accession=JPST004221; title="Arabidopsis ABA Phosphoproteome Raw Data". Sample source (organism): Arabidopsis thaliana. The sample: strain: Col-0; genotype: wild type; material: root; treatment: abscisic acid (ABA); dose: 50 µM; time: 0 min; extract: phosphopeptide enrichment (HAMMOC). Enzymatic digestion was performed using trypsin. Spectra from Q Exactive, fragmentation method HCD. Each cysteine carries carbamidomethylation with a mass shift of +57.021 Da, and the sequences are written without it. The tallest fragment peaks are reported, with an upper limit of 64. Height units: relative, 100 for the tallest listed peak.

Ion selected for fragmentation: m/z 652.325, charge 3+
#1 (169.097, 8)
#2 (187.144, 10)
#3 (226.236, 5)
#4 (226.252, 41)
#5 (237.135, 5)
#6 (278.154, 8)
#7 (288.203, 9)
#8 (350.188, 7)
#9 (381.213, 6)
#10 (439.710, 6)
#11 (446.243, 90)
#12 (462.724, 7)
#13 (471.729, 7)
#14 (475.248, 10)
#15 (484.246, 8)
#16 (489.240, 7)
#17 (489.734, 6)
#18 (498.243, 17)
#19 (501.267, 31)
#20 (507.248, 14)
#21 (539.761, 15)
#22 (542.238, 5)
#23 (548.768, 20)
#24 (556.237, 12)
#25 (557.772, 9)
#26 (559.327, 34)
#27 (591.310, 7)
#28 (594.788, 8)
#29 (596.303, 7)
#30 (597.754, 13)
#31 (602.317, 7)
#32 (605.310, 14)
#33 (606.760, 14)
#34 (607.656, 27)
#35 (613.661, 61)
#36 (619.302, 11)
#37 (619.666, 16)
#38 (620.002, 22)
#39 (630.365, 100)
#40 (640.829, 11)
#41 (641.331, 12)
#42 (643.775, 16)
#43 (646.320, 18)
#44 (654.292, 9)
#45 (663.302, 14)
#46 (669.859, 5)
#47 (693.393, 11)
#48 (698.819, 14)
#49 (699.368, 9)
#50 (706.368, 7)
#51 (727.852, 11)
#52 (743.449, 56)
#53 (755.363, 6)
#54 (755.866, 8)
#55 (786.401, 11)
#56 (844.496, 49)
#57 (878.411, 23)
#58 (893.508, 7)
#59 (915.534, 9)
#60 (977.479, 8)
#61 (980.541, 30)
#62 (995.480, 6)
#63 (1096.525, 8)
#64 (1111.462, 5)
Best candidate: KKEDPTSS[Phospho]SATLALPAMK
Match probability: 0.60
Other candidates: KKEDPTSSS[Phospho]ATLALPAMK (prob. 0.25); KKEDPTS[Phospho]SSATLALPAMK (prob. 0.10)
Measured neutral mass: 1953.953 Da
Assigned peaks, taking the likeliest candidate: 169.097: int PA; 278.154: y2; 350.188: b6^2; 446.243: y4; 471.729: b9-98^2; 501.267: b4; 507.248: b10-98^2; 556.237: b10^2; 557.772: b11-98^2; 559.327: y5; 597.754: b11-18^2; 606.760: b11^2; 619.666: precursor-98^3; 620.002: precursor-98^3+i; 630.365: y6; 646.320: precursor-18^3; 654.292: b12-18^2; 663.302: b12^2; 698.819: b13^2; 699.368: b6; 706.368: b14-98^2; 727.852: y14^2; 743.449: y7; 755.363: b14^2; 755.866: b14^2+i; 786.401: b7; 844.496: y8; 915.534: y9; 1111.462: b10
Looks chimeric with: VHVGQGQDGVSSINVVYAK (3+), giving 237.135: b2; 381.213: y3; 693.393: y6; 878.411: b9; 893.508: y8; 977.479: b10; 980.541: y9